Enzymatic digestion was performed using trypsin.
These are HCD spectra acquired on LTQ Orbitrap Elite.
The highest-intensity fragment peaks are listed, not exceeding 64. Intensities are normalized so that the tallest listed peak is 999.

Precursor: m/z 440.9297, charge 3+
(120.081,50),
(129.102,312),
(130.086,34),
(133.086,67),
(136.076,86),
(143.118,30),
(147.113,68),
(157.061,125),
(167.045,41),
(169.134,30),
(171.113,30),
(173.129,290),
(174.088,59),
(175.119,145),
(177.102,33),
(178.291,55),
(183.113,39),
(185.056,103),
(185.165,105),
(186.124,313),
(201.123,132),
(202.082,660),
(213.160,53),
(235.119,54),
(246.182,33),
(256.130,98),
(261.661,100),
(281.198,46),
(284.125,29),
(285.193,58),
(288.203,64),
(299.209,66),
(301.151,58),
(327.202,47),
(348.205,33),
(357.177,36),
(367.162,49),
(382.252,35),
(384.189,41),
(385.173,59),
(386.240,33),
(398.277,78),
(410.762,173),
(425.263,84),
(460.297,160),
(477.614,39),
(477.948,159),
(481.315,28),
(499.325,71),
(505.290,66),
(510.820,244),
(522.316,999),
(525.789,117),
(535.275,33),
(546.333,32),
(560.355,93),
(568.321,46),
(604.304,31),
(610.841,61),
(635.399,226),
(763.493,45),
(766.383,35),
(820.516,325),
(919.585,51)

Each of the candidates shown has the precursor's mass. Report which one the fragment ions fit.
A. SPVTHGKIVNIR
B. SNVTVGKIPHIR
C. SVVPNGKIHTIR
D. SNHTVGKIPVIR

Candidate B, SNVTVGKIPHIR. The matched b and y ions number 2 for A, 16 for B, 2 for C and 5 for D.

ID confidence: 99%
Assigned peaks:
int. VT-CO 173.129
a2 174.088
y1 175.119
int. VT-H2O 183.113
b2-NH3 185.056
int. GK 186.124
int. VT 201.123
b2 202.082
int. PH 235.119
y4++ 261.661
b3-NH3 284.125
int. VGK 285.193
y2 288.203
int. GKI 299.209
b3 301.151
int. IPH 348.205
y6++ 382.252
b4-H2O 384.189
b4-NH3 385.173
int. TVGK 386.240
int. VGKI 398.277
y7++ 410.762
y3 425.263
y8++ 460.297
y4-NH3 505.290
y9++ 510.820
y4 522.316
y10++ 560.355
y5 635.399
y6 763.493
y7 820.516
y8 919.585